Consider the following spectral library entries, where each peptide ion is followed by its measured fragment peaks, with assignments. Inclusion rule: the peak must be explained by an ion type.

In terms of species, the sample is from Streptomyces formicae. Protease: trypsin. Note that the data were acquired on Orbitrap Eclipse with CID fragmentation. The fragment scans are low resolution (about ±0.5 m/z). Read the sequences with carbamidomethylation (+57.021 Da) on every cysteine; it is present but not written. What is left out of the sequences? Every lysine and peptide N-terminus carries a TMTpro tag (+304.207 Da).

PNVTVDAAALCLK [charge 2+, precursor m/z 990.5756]
451.30	32	y1
516.34	21	b2
564.44	16	y2
587.36	15	a3
615.38	37	b3
716.48	21	b4
724.44	55	y3
797.49	16	b5-H2O
815.48	35	b5
837.57	35	y4
908.60	55	y5
930.56	82	b6
979.59	22	y6
1001.60	22	b7
1050.60	100	y7
1072.60	45	b8
1143.67	60	b9
1165.62	48	y8
1256.71	55	b10
1264.71	27	y9
1365.77	60	y10
1416.71	17	b11
1529.72	18	b12
Match probability: 99%

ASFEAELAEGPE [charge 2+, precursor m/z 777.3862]
245.04	21	y2
302.11	30	y3
431.18	19	y4
502.24	19	y5
615.27	9	y6
768.37	11	parent-H2O²⁺
792.56	7	b5-H2O
810.40	5	b5
939.47	14	b6
1052.59	38	b7
1123.58	63	b8
1124.55	10	b8+i
1252.66	100	b9
1253.64	12	b9+i
1309.64	99	b10
1310.66	11	b10+i
Match probability: 99%

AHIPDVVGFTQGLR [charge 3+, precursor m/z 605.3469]
257.06	8	b2²⁺
313.65	15	b3²⁺
376.22	10	b1
419.68	18	b5²⁺
455.24	11	y4-H2O
469.23	40	b6²⁺
513.32	43	b2
518.75	48	b7²⁺
547.32	21	b8²⁺
574.31	12	y5
594.80	94	y11²⁺
626.41	100	b3
627.36	17	b3+i
651.37	9	y12²⁺
721.41	12	y6
778.42	61	y7
779.43	22	y7+i
877.45	29	y8
878.48	13	y8+i
976.53	11	y9
1188.61	25	y11
1189.59	12	y11+i
Match probability: 99%